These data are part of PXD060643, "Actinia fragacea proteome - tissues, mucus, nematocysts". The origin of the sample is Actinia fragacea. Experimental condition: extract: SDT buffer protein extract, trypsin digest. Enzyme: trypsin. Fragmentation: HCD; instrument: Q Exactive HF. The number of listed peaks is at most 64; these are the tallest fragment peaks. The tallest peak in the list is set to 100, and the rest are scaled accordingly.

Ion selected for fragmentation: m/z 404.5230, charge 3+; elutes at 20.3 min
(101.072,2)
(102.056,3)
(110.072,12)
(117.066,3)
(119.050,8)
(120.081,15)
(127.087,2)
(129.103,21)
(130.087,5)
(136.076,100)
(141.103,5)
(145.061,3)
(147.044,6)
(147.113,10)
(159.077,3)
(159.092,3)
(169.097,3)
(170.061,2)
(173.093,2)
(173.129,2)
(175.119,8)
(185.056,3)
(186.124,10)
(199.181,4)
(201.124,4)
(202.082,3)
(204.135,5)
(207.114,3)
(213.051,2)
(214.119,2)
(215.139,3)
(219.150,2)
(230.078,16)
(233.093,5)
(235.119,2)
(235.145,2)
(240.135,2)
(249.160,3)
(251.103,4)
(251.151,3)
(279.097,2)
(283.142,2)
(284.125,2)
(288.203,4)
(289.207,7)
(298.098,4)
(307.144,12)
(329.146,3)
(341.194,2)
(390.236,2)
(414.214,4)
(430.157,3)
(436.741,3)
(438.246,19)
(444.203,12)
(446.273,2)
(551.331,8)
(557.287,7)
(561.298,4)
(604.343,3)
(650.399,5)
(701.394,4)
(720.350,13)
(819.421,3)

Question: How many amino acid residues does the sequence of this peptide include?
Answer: Residues: 9.

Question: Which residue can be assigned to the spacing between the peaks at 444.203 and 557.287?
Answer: Taking the difference yields 113.084, in agreement with leucine or isoleucine (L/I), residue mass 113.084.

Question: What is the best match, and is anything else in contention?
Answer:
1. YDNVYLHC[Carbamidomethyl]K, probability 0.99

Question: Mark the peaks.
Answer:
- 110.072: immonium H
- 129.103: y1-H2O
- 130.087: y1-NH3
- 136.076: immonium Y
- 147.113: y1
- 186.124: internal-NV-CO
- 202.082: internal-DN-CO
- 214.119: internal-NV
- 230.078: internal-DN
- 251.103: a2
- 251.151: internal-LH
- 279.097: b2
- 298.098: internal-HC[Carbamidomethyl]
- 307.144: y2
- 329.146: internal-DNV
- 414.214: internal-YLH
- 444.203: y3
- 557.287: y4
- 720.350: y5
- 819.421: y6